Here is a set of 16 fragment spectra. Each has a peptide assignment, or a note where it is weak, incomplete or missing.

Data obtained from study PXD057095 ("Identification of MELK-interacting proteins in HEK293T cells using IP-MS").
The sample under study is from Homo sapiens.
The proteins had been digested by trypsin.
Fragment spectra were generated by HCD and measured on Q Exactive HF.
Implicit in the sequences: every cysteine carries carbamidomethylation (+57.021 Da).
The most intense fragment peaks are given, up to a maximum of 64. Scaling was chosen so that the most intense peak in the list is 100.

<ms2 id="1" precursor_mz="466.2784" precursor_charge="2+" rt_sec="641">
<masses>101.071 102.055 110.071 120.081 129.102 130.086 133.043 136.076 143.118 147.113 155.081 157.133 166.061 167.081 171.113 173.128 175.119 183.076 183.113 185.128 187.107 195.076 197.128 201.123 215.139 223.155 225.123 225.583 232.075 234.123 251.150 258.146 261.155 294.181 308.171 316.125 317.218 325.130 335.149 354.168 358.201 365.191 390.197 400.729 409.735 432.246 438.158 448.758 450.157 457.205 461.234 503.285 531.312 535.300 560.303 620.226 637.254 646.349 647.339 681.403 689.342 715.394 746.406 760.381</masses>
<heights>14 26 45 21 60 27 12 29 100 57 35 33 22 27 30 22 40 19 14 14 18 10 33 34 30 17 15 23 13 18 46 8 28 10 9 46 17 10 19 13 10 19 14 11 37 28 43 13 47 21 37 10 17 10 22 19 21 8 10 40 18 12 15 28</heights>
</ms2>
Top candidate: TLTLPTSAK, probability 15%; or KRQEEIK picked at isotope +1, probability 15%
Ions assigned under the best match:
- y1-18, 129.102
- y1-17, 130.086
- y1, 147.113
- b2-18, 197.128
- y2-17, 201.123
- b2, 215.139
- y5, 503.285

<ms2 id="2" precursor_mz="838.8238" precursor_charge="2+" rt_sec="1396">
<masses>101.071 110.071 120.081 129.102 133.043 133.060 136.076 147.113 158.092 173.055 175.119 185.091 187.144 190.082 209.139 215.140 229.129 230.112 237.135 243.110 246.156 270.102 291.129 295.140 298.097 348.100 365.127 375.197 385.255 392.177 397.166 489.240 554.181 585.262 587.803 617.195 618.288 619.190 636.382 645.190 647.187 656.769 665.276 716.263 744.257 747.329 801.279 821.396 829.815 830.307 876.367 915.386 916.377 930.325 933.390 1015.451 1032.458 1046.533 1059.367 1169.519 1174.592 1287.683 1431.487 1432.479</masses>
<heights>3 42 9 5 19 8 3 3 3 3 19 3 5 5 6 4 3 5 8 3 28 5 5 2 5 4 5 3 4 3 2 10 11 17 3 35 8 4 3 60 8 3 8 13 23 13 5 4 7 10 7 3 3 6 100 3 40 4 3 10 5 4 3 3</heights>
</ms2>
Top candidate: unidentified

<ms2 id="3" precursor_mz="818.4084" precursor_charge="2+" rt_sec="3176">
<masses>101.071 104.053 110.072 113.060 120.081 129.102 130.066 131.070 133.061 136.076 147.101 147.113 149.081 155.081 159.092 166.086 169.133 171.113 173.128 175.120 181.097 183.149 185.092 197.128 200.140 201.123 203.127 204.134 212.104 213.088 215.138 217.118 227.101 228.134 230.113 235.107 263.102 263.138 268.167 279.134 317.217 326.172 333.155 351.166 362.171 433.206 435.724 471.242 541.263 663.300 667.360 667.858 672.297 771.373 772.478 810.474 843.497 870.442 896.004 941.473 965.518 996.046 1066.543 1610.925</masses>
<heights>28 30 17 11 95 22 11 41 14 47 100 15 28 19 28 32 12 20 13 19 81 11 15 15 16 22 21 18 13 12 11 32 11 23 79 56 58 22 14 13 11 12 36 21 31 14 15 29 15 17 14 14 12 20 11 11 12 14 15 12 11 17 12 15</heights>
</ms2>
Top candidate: SPLDGAMVVAASSVQGF, probability 90%
Chemical formula: C71H114N18O24S | Backbone bonds with an ion: 8 of 16 | Organism: Homo sapiens
Ions assigned:
- Imm-Q, 101.071
- Imm-M, 104.053
- Imm-F, 120.081
- y1, 166.086
- b2, 185.092
- y3-18, 333.155
- y3, 351.166
- y4-17, 433.206
- b6, 541.263
- b7, 672.297
- b8, 771.373
- b9, 870.442
- b10, 941.473

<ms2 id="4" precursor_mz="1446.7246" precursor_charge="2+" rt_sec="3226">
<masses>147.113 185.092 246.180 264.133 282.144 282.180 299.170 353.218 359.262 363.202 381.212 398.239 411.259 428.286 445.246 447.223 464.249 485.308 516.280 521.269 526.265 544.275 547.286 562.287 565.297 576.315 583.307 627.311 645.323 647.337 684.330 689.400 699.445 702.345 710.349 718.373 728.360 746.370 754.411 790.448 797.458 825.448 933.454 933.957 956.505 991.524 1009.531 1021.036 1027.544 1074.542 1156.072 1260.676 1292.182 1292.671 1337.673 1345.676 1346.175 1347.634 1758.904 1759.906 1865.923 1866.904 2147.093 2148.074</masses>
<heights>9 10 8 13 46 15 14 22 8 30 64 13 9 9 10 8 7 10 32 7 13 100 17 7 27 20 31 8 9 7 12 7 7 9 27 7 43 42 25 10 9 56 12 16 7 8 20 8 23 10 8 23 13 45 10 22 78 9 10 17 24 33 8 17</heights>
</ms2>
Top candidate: TTPPSVYPLAPGSAAQTNSM[+31.9898]VTLGCLVK, probability 35%
Ions assigned:
- y1, 147.113
- b2-18, 185.092
- y2, 246.180
- b3-18, 282.144
- int PLA, 282.180
- y3, 359.262
- int PPSV, 381.212
- int YPLA, 445.246
- int PSVY, 447.223
- int PPSVY, 544.275
- b6-18, 565.297
- y5, 576.315
- b6, 583.307
- y6, 689.400
- a7, 718.373
- b7-18, 728.360
- b7, 746.370
- y7, 790.448
- y18(2+), 933.454
- y18(2+)+i, 933.957
- b9, 956.505
- b10-18, 1009.531
- b10, 1027.544
- y26(2+), 1345.676
- y21, 2147.093

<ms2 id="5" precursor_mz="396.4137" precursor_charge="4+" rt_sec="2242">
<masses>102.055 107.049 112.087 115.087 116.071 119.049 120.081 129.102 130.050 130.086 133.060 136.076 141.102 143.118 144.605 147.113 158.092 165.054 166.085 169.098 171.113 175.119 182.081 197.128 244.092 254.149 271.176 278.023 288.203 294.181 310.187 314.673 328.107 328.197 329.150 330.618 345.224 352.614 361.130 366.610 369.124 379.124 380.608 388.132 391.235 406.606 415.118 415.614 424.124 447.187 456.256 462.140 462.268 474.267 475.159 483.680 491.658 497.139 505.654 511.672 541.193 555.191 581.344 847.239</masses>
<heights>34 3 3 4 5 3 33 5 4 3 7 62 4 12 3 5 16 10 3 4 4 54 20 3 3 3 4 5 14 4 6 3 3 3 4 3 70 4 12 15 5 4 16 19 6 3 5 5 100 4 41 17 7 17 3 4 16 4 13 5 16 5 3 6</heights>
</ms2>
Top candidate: DQGTYEDYVEGLR and a calcium ion in place of two protons (+37.947 Da), position not fixed by the fragments, probability 90%
Organism: Homo sapiens
Ions assigned:
- Imm-E, 102.055
- Imm-R-17, 112.087
- Imm-Y, 136.076
- y2(2+), 144.605
- y1-17, 158.092
- y1, 175.119
- b2, 244.092
- y2-17, 271.176
- y2, 288.203
- y3-17, 328.197
- y3, 345.224
- y4-18, 456.256
- y4, 474.267
- b7, 847.239

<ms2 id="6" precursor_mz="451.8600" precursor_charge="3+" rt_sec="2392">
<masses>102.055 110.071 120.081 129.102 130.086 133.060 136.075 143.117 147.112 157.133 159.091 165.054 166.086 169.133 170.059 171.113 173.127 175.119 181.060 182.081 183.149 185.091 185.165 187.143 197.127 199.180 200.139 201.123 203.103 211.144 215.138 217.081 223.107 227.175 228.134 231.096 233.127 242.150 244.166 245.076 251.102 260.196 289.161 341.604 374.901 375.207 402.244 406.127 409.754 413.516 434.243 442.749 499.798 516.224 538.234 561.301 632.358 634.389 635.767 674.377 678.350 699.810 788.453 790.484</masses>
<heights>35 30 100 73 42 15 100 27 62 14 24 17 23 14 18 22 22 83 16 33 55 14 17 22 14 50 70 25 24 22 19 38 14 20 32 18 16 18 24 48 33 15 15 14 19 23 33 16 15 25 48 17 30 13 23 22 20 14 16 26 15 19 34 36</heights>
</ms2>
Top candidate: no peptide assigned

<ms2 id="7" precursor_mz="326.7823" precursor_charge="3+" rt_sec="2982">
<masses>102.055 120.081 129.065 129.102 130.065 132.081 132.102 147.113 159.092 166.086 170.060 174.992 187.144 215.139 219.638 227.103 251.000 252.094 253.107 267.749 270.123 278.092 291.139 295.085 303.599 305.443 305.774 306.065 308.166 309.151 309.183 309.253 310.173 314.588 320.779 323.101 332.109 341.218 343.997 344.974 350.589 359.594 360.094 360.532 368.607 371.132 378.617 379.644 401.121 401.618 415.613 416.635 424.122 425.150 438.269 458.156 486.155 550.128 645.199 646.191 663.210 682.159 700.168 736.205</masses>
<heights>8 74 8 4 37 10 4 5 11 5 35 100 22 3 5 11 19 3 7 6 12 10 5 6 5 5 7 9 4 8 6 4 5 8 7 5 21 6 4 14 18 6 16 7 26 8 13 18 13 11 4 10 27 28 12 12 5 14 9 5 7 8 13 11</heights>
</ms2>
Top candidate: EWCDAFL + a calcium ion in place of two protons (+37.947 Da) (site open), probability 45%
Ions assigned:
- a1, 102.055
- Imm-F, 120.081
- y1, 132.102
- Imm-W, 159.092
- parent-18(3+), 320.779
- b3-18, 458.156
- y5-18, 645.199
- y5, 663.210
- b5-18, 682.159
- b5, 700.168

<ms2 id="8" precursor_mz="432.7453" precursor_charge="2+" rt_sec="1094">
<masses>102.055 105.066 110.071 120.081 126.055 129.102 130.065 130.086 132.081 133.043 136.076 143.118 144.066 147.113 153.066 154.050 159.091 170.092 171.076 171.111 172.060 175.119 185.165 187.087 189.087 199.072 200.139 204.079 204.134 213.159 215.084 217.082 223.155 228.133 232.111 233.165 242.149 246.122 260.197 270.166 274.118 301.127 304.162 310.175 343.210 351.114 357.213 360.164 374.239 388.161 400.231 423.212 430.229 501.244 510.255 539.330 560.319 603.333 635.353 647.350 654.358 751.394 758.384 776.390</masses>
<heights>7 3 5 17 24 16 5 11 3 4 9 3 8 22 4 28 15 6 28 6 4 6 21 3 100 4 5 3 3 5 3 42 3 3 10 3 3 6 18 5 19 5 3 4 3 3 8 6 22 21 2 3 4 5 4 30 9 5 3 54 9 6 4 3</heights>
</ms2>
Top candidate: LGAIAEYK, probability 80%
Ions assigned:
- Imm-E, 102.055
- y1-18, 129.102
- y1-17, 130.086
- Imm-Y, 136.076
- a2, 143.118
- y1, 147.113
- b2, 171.111
- b3, 242.149
- y2, 310.175
- y4, 510.255
- y7, 751.394

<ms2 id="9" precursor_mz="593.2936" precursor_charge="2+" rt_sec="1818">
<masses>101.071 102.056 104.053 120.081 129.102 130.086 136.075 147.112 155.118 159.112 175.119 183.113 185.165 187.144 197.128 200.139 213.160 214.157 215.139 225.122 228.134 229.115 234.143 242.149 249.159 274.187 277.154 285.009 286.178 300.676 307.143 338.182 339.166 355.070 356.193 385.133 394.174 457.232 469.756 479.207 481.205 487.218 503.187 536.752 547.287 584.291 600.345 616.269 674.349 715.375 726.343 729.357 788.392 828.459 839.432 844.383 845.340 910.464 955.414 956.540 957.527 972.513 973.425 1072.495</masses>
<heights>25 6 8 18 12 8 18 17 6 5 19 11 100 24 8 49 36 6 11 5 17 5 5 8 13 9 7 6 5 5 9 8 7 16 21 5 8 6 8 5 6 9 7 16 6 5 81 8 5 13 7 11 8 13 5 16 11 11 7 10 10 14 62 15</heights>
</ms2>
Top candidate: no confident match

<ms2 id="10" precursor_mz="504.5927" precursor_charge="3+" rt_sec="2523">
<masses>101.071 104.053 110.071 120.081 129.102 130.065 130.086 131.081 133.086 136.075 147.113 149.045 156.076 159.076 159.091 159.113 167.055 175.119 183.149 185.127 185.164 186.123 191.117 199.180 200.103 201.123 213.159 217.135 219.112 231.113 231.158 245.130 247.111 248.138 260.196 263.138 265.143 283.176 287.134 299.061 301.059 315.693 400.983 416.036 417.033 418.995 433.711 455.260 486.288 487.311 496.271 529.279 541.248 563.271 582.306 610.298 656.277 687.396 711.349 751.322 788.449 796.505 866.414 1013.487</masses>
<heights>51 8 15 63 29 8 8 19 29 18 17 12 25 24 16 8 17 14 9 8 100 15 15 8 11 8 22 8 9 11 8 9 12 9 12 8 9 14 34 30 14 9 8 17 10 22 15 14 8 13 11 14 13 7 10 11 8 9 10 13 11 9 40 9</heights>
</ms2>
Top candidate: LVSAQFPIDHFTH, probability 99%
Chemical formula: C71H102N18O19 | Backbone bonds with an ion: 6 of 12 | Organism: Homo sapiens
Ions assigned:
- Imm-Q, 101.071
- Imm-H, 110.071
- Imm-F, 120.081
- y1, 156.076
- a2, 185.164
- b2, 213.159
- int SAQ, 287.134
- y7(2+), 433.711
- y4, 541.248
- int PIDHF, 610.298
- y5, 656.277
- int PIDHFT, 711.349
- y7, 866.414
- y8, 1013.487

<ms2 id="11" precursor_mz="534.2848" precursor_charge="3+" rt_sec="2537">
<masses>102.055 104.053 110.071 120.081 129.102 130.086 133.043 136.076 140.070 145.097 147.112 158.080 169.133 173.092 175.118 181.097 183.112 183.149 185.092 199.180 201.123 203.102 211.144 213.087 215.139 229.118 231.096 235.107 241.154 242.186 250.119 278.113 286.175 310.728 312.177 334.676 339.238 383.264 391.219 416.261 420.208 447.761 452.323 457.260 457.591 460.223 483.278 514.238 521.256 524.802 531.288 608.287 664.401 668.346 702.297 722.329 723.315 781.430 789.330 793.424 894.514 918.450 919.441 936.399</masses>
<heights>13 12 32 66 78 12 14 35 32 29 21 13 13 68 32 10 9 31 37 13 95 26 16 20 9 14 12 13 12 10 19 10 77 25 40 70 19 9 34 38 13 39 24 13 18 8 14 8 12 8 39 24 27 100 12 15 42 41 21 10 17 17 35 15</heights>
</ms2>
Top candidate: ETPIKIPVN[+0.9840]STGTDK, probability 98%
Chemical formula: C69H117N17O26 | Backbone bonds with an ion: 7 of 14 | Organism: Homo sapiens
Ions assigned:
- a1, 102.055
- y1-18, 129.102
- y1-17, 130.086
- y1, 147.112
- y3-18(2+), 173.092
- a2, 203.102
- b2-18, 213.087
- b2, 231.096
- y4, 420.208
- y13(3+), 457.591
- y9(2+), 460.223
- y5, 521.256
- y6, 608.287
- b6-18, 664.401
- y7, 723.315
- y9, 919.441

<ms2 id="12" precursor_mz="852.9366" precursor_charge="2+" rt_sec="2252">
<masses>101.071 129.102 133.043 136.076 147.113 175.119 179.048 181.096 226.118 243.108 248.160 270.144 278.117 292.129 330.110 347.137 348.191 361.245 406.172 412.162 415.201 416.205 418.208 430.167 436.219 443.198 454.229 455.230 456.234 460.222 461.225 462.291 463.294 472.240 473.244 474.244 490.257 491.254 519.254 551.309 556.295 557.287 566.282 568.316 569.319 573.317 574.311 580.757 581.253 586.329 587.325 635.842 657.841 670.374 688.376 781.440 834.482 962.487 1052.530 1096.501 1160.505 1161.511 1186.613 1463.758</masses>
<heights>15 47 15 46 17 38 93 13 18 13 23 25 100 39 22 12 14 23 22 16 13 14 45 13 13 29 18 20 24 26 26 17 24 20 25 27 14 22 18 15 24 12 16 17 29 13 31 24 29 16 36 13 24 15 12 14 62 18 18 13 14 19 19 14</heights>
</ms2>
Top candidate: YQNLKPIGSGAQGIVC, probability 70%
Ions assigned:
- Imm-Q, 101.071
- Imm-C(cam), 133.043
- Imm-Y, 136.076
- y1, 179.048
- y2, 278.117
- b2, 292.129
- b3, 406.172
- b4, 519.254
- b11-18(2+), 556.295
- b13(2+), 657.841
- y12, 1186.613

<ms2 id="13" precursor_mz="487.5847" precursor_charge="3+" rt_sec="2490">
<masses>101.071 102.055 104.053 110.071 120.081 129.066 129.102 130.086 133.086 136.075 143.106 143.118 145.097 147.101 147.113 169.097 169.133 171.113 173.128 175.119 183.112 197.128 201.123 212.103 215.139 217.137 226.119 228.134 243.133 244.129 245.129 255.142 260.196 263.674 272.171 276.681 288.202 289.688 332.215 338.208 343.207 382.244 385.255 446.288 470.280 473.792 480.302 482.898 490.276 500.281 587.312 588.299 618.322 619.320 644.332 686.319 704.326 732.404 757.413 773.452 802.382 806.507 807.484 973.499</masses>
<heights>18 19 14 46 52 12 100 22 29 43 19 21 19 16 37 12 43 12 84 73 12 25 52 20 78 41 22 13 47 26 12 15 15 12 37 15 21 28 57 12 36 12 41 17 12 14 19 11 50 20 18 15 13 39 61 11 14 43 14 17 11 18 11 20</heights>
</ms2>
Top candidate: IMDKN[+0.9840]TLGSDLPR, probability 95%
Chemical formula: C61H105N17O22S | Backbone bonds with an ion: 9 of 12 | Organism: Homo sapiens
Ions assigned:
- Imm-M, 104.053
- y1, 175.119
- a2, 217.137
- b2, 245.129
- y2-17, 255.142
- y2, 272.171
- y3, 385.255
- y4, 500.281
- y5, 587.312
- y6, 644.332
- b6-18, 686.319
- b6, 704.326
- y7, 757.413
- y9, 973.499

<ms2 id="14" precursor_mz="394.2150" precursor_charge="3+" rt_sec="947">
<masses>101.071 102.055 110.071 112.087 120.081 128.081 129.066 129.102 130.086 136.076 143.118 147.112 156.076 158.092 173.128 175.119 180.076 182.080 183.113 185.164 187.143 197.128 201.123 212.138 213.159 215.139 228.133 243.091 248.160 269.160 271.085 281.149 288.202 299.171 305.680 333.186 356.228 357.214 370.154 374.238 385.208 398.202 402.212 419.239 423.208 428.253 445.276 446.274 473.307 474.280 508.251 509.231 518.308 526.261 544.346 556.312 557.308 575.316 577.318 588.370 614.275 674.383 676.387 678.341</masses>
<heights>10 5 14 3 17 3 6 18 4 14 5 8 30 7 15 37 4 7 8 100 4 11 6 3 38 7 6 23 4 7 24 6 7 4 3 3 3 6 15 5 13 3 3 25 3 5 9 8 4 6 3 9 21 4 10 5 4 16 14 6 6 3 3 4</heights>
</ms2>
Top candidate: KLDAQVQELH, probability 90%
Chemical formula: C51H85N15O17 | Backbone bonds with an ion: 7 of 9 | Organism: Homo sapiens
Ions assigned:
- Imm-Q, 101.071
- Imm-E, 102.055
- Imm-H, 110.071
- y1, 156.076
- y2, 269.160
- b3, 357.214
- y3, 398.202
- b4, 428.253
- y4-18, 508.251
- y4-17, 509.231
- y4, 526.261
- b5, 556.312

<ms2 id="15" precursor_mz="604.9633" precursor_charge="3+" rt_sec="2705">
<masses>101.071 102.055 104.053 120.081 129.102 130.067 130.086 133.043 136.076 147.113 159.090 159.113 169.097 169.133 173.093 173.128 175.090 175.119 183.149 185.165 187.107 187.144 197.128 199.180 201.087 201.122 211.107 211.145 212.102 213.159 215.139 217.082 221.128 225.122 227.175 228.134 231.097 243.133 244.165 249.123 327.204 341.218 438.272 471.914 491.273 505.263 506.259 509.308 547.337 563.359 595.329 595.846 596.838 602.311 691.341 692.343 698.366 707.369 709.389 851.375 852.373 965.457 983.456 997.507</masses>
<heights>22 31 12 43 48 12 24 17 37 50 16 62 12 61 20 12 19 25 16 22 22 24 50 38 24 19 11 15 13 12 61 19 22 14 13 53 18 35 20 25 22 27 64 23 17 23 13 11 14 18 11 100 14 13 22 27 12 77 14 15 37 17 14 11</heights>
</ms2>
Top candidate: INVWYDPSEAEAPPPK, probability 99%
Chemical formula: C84H121N19O26 | Backbone bonds with an ion: 8 of 15 | Organism: Homo sapiens
Ions assigned:
- Imm-E, 102.055
- y1-18, 129.102
- y1-17, 130.086
- Imm-Y, 136.076
- y1, 147.113
- Imm-W, 159.090
- b2-17, 211.107
- b2, 228.134
- y2, 244.165
- b3, 327.204
- y3, 341.218
- y4, 438.272
- y5, 509.308
- y7, 709.389

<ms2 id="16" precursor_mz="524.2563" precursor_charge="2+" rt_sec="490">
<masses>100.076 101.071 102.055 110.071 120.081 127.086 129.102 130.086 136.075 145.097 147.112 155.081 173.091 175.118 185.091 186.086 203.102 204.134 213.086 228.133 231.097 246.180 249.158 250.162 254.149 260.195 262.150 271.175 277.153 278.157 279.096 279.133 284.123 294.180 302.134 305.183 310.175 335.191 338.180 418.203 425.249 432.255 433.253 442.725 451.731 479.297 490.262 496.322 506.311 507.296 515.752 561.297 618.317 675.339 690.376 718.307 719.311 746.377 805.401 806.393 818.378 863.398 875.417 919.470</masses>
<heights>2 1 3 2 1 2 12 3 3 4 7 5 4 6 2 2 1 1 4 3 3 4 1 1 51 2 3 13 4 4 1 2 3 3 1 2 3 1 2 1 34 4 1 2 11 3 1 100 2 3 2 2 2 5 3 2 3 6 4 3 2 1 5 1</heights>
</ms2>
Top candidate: ATEANEGLSR, probability 90%
Chemical formula: C41H70N14O18 | Backbone bonds with an ion: 7 of 9 | Organism: Homo sapiens
Ions assigned:
- Imm-E, 102.055
- a2, 145.097
- b2-18, 155.081
- b2, 173.091
- y1, 175.118
- y2, 262.150
- b3-18, 284.123
- b3, 302.134
- y4, 432.255
- y5, 561.297
- y6, 675.339
- y7, 746.377
- y8, 875.417